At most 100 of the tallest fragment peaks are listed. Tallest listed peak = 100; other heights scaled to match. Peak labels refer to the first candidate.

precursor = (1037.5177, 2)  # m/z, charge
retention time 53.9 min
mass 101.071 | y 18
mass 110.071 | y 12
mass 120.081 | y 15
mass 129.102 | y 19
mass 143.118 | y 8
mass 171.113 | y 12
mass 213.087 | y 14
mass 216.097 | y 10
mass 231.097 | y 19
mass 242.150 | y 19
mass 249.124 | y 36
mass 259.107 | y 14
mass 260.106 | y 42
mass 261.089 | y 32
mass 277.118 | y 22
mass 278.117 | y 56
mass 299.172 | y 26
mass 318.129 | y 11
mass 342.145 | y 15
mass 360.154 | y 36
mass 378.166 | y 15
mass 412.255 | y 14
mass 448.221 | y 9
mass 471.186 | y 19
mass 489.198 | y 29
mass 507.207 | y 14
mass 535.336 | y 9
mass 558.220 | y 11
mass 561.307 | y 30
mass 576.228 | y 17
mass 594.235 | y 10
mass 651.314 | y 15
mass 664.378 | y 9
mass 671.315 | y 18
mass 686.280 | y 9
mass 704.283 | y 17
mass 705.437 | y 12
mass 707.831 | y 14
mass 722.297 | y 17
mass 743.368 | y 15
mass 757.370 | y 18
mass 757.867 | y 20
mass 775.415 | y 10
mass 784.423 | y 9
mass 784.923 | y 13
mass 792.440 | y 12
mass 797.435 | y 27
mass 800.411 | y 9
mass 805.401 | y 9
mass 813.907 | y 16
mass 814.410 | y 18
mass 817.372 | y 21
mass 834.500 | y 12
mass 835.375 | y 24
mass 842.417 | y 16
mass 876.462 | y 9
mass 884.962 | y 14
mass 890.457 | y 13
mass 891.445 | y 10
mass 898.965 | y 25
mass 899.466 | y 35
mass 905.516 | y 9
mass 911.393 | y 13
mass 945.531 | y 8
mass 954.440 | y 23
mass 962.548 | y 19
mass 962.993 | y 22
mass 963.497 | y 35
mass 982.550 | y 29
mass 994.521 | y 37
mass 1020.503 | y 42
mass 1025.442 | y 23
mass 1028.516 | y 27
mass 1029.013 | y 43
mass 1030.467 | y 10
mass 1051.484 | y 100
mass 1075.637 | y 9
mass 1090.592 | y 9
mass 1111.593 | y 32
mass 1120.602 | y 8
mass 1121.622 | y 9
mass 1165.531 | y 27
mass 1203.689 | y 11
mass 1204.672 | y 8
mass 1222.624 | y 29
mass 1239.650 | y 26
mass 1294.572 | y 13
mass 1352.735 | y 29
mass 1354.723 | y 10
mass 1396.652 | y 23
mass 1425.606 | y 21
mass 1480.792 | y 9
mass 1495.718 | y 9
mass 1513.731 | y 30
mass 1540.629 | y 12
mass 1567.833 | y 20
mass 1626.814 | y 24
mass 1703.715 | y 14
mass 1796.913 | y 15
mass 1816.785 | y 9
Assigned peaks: 278.117: y2 +QM, 448.221: y4 +GL, 561.307: y5 +I, 797.435: y7 +HV, 982.550: y9 +GK, 1111.593: y10 +E, 1239.650: y11 +Q, 1352.735: y12 +L, 1480.792: y13 +Q, 1567.833: y14 +S, 784.423: y14++, 899.466: y16++ +TE, 277.118: b2 +EF, 378.166: b3 +T, 507.207: b4 +E, 594.235: b5 +S, 722.297: b6 +Q, 835.375: b7 +L, 707.831: b12++, 1513.731: b13 +V, 757.370: b13++, 1626.814: b14 +I, 813.907: b14++, 842.417: b15++ +G, 1796.913: b16 +L, 898.965: b16++, 962.993: b17++ +Q, 260.106: y2-H2O, 261.089: y2-NH3, 1222.624: y11-NH3, 775.415: y14-H2O++, 259.107: b2-H2O, 360.154: b3-H2O, 489.198: b4-H2O, 576.228: b5-H2O, 704.283: b6-H2O, 817.372: b7-H2O, 1396.652: b12-H2O, 1495.718: b13-H2O, 805.401: b14-NH3++, 890.457: b16-NH3++, 249.124: a2, 1028.516: precursor-H2O++, 1029.013: precursor-NH3++, 143.118: int IG-CO, 171.113: int IG, 213.087: int TE-H2O, 216.097: int SQ, 231.097: int TE, 242.150: int QL, 299.172: int GLQ, 318.129: int TES, 412.255: int IGLQ, 101.071: Q immonium, 110.071: H immonium, 120.081: F immonium, 757.867: b13++ isotope, 784.923: y14++ isotope, 814.410: b14++ isotope, 963.497: b17++ isotope
Peptide: EFTESQLQEGKHVIGLQM
Reliability: 99%
PTMs: none | Chemical formula: C90H144N24O30S | Monoisotopic mass: 2073.0201 Da | Explained intensity: 66% | Residues the ladder does not order: E1-F2, G10-K11
Probably co-isolated: KMLYDMENPPADEYFGR [z=2] - 651.314: b5, 671.315: y5, 911.393: b7, 1025.442: b8, 1051.484: y9, 1165.531: y10, 1294.572: y11, 1425.606: y12, 1540.629: y13, 1816.785: y15

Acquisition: The sample was obtained from Homo sapiens. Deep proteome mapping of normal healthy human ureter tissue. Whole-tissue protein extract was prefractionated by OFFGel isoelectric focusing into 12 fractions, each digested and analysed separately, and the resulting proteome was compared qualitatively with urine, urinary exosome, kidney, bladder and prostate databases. Experimental condition: run type: fraction series; material: ureter tissue; clinical group: healthy; extract: whole tissue protein extract, OFFGel isoelectric focusing prefractionation, tryptic digest; method: Q Exactive, 120 min reversed-phase gradient, DDA; fraction: OFFGel fraction 7. Note that fragmentation was by HCD.